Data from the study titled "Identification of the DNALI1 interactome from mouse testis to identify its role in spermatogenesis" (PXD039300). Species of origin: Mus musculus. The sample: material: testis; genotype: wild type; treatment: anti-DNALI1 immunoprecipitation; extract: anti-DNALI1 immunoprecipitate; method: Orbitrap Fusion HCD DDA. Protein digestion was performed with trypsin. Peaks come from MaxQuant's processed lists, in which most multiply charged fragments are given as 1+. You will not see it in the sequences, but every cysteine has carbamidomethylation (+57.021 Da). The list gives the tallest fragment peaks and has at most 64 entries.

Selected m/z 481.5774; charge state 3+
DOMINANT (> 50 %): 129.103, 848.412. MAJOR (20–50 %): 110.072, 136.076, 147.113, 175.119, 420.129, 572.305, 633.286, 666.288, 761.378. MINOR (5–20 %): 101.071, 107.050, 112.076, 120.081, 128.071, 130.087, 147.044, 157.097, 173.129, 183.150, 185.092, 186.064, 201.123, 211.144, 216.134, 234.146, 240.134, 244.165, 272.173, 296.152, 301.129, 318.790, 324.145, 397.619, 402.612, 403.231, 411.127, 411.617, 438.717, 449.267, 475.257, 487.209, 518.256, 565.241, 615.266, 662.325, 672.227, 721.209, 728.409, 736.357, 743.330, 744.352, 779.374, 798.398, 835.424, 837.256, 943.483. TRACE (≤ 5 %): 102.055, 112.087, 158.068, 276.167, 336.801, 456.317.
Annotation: 101.071: imm Q, 110.072: imm H, 129.103: y1-H2O, 130.087: y1-NH3, 136.076: imm Y, 147.113: y1, 157.097: y3-H2O^2, 244.165: y2, 296.152: a2, 324.145: b2, 475.257: y5, 487.209: b3, 572.305: y6, 615.266: b4, 743.330: b5
Rank 1: HWYQQKPGSSPK (confident, 99%)
Matched intensity: 35%
Cleavages seen: 8 of 11
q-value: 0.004
Peptide ends: one end was not made by the enzyme
Residues the ladder does not order: H1-W2, G8-S10